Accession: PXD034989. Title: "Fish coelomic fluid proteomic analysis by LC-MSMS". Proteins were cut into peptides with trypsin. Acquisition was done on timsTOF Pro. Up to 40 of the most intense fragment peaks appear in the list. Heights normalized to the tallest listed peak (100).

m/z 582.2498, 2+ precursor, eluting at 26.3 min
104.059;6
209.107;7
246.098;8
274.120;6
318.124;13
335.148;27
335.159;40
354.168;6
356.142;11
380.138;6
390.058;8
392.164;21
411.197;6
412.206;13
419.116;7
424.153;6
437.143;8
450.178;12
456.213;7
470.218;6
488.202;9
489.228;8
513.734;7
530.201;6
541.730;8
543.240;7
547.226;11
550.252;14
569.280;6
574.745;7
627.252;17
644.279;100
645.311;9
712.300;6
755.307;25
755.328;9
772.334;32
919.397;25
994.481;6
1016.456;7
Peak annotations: 335.15 y2; 450.18 y3; 547.23 y4; 274.12 y4++; 644.28 y5; 772.33 y6; 919.40 y7; 1016.46 y8; 392.16 b3; 318.12 y2-NH3; 530.20 y4-NH3; 627.25 y5-NH3; 755.31 y6-NH3; 550.25 precursor-CH4SO++
Proposed sequence: M[Oxidation]PFQPPDC[Carbamidomethyl]R
Match probability: 99%
PTMs: oxidation on M1 and carbamidomethylation on C8 | Calculated mass: 1162.4900 Da | Mass error: -4.2 ppm | Intensity explained: 58% | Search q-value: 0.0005 | Protein match: trypsin (habp2, A0A8D0D7H9) | Residues: 170-178